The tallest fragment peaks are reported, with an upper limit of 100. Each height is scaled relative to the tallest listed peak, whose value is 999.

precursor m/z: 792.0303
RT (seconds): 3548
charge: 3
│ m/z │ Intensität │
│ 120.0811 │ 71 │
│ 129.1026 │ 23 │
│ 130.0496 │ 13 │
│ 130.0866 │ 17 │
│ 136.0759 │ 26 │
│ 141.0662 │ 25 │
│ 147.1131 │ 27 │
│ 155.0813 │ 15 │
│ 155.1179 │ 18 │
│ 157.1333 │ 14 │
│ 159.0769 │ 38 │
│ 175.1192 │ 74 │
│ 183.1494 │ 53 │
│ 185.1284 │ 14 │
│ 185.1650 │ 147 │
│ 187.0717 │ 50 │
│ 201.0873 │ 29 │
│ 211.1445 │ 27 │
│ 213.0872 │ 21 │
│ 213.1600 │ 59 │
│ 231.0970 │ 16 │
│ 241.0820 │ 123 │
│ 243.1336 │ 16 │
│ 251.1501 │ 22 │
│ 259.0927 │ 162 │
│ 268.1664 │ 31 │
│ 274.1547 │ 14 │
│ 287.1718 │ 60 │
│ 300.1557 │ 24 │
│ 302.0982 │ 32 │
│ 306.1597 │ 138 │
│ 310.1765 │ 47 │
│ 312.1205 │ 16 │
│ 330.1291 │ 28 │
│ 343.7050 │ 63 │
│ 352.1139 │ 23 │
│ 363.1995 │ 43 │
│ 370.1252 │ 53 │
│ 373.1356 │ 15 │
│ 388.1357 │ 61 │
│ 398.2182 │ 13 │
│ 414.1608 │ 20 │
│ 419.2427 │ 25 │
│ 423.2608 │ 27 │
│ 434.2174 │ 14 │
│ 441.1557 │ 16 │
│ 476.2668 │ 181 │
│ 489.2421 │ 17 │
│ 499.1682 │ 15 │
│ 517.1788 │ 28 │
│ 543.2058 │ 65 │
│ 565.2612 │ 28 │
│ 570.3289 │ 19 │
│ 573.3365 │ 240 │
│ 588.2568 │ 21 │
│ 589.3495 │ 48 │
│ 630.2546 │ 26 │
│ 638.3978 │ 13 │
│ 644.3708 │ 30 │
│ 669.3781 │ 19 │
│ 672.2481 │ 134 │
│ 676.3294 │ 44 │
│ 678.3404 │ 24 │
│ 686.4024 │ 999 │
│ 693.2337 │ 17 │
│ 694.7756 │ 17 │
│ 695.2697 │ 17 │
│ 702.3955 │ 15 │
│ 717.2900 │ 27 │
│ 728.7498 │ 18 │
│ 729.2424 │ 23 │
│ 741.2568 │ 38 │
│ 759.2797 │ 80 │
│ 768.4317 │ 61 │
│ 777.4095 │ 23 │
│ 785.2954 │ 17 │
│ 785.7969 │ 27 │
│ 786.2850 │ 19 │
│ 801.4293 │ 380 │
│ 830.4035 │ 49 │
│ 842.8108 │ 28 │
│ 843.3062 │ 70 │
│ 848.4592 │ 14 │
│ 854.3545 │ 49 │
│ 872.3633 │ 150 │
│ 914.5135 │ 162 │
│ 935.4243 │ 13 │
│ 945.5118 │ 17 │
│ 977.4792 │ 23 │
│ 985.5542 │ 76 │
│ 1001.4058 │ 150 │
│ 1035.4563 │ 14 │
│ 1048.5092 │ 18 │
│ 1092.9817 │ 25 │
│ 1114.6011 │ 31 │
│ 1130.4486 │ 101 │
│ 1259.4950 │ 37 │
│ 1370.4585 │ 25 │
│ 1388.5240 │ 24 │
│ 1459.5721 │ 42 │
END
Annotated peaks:
175.1192	y1 +R
306.1597	y2 +M
419.2427	y3 +I
476.2668	y4 +G
589.3495	y5 +L
686.4024	y6 +P
343.7050	y6(2+)
801.4293	y7 +D
914.5135	y8 +L
985.5542	y9 +A
1114.6011	y10 +E
669.3781	y6-NH3
201.0873	a2
268.1664	internal-PLG
300.1557	internal-ALD
312.1205	internal-AEE-H2O
330.1291	internal-AEE
370.1252	internal-EEE-H2O
388.1357	internal-EEE
517.1788	internal-EEEE
Sequence: [Acetyl]-GEDAEESLEEEEALDPLGIMR
Match confidence: 90%
PTMs: acetylation on the N-terminus | Calculated monoisotopic mass: 2373.0530 Da | Precursor error: +6.8 ppm | Cleavages seen: 10 of 20 | Source protein: HCLS1-binding protein 3 (HS1BP3, Q53T59) | Species: Homo sapiens | Observed mass: 2373.069 Da

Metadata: The sample originates from Homo sapiens. Enzyme used for proteolysis: trypsin. Dissociation method: HCD.